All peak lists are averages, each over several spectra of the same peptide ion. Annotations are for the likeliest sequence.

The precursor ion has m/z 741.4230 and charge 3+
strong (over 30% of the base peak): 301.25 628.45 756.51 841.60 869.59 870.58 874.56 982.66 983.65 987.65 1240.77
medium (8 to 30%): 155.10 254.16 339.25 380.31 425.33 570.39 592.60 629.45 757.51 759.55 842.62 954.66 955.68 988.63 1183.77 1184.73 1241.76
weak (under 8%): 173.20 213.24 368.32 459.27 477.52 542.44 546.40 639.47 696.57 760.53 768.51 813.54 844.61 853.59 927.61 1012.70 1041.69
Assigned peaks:
* 301.25 = y3
* 759.55 = y7
* 874.56 = y8
* 987.65 = y9
* 1183.77 = y11
* 592.60 = y11(2+)
* 1240.77 = y12
* 628.45 = b6
* 756.51 = b7
* 869.59 = b8
* 982.66 = b9
* 841.60 = a8
* 954.66 = a9
* 380.31 = y4-H2O or y7(2+)
* 757.51 = b7 iso1
* 760.53 = y7 iso1
* 870.58 = b8 iso1
* 983.65 = b9 iso1
* 988.63 = y9 iso1
* 1184.73 = y11 iso1
* 1241.76 = y12 iso1
Leading candidate: SVGRIDQIIGPVLDITFPPGK
P(correct): 0.90
Molecular formula: C102H168N26O29
Share of listed intensity explained: 79%
Cleavages seen: 9 of 20

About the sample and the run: The sample was prepared from Zea mays. Precursors were fragmented using HCD. Fragment tolerance: 0.5 m/z.